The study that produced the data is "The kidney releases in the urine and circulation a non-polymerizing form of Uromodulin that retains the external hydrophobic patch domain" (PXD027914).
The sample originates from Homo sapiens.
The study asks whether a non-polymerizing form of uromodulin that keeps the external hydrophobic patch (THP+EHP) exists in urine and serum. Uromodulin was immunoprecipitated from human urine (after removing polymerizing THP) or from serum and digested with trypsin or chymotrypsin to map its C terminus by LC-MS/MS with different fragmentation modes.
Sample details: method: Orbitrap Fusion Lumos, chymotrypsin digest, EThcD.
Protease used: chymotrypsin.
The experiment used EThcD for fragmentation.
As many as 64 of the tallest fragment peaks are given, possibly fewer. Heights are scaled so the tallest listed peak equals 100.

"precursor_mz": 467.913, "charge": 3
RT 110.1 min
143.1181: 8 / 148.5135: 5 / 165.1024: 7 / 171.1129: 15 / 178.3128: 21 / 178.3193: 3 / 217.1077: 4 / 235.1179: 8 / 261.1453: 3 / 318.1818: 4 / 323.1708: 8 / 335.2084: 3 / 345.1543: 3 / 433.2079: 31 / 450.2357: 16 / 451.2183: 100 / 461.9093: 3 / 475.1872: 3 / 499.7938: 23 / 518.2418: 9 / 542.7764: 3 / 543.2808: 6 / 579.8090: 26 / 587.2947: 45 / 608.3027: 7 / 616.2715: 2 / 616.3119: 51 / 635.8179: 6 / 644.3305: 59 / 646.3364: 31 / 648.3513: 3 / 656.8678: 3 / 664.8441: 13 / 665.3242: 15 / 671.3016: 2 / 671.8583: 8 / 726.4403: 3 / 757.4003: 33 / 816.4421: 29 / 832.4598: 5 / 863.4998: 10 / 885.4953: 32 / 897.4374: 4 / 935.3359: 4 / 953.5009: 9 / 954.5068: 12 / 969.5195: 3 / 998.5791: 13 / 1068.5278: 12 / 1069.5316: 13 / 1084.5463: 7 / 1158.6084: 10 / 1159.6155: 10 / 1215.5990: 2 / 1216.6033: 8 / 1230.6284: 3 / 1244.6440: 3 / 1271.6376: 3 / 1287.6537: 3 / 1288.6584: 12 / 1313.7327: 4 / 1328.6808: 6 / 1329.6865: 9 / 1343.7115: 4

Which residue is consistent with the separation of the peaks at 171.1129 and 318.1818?
The peaks are 147.0689 apart, matching phenylalanine (F) with residue mass 147.0684.

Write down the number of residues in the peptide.
12 residues.

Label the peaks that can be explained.
143.12 = a_2, 171.11 = b_2, 261.15 = y_2, 318.18 = b_3, 323.17 = y_5-NH3^2, 335.21 = c_3, 433.21 = b_4, 450.24 = c_4, 461.91 = precursor-H2O^3, 499.79 = c_9^2, 518.24 = z_4, 542.78 = y_9^2, 579.81 = c_10^2, 587.29 = c_5, 608.30 = z_10^2, 616.31 = y_10^2, 635.82 = b_11^2, 644.33 = c_11^2, 646.34 = z_5, 664.84 = z_11^2, 757.40 = c_7, 816.44 = z_7, 832.46 = y_7, 885.50 = c_8, 953.50 = z_8, 954.51 = z_8+H, 969.52 = y_8, 998.58 = c_9, 1068.53 = z_9, 1069.53 = z_9+H, 1084.55 = y_9, 1158.61 = c_10, 1159.62 = c_10 M+1, 1215.60 = z_10, 1216.60 = z_10+H, 1287.65 = c_11, 1328.68 = z_11, 1329.69 = z_11+H

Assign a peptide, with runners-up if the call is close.
GIFDHLGKLC[+57.0215]EL
Est. probability: 0.99